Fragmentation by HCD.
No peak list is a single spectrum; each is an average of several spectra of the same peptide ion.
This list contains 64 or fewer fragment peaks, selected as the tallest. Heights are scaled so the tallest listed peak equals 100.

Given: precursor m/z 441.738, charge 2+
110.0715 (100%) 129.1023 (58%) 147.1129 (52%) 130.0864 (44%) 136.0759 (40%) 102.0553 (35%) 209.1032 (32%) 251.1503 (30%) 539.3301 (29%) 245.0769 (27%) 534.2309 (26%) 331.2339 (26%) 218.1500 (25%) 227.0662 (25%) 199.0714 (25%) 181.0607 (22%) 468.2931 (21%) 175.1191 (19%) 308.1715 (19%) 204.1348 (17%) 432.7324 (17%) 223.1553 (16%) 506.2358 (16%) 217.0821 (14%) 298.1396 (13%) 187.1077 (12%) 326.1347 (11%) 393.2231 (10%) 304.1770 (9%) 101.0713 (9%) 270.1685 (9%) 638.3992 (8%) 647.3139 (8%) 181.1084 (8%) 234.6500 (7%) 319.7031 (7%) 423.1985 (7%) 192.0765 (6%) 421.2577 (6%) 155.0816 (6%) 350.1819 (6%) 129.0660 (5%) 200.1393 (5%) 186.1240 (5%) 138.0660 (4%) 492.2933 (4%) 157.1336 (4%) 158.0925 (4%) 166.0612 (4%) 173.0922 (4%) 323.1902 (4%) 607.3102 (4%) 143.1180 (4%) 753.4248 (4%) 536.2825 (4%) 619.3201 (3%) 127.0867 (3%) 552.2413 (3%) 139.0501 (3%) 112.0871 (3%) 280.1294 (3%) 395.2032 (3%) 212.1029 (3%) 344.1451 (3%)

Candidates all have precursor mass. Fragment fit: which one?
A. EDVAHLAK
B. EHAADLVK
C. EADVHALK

A, that is, EDVAHLAK.

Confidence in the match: high, 99%
Fragment assignments:
* 102.0553 = a(1)
* 110.0715 = immonium H
* 129.1023 = y(1)-H2O
* 130.0864 = y(1)-NH3
* 147.1129 = y(1)
* 181.1084 = int AH-CO
* 200.1393 = y(2)-H2O
* 209.1032 = int AH
* 217.0821 = a(2)
* 218.1500 = y(2)
* 223.1553 = int HL-CO
* 227.0662 = b(2)-H2O
* 234.6500 = y(4)++
* 245.0769 = b(2)
* 251.1503 = int HL
* 270.1685 = y(5)++
* 308.1715 = int VAH
* 319.7031 = y(6)++
* 326.1347 = b(3)-H2O
* 331.2339 = y(3)
* 344.1451 = b(3)
* 393.2231 = int AHLA
* 421.2577 = int VAHL
* 423.1985 = int DVAH
* 432.7324 = p-H2O++
* 468.2931 = y(4)
* 534.2309 = b(5)-H2O
* 539.3301 = y(5)
* 552.2413 = b(5)
* 638.3992 = y(6)
* 647.3139 = b(6)-H2O
* 753.4248 = y(7)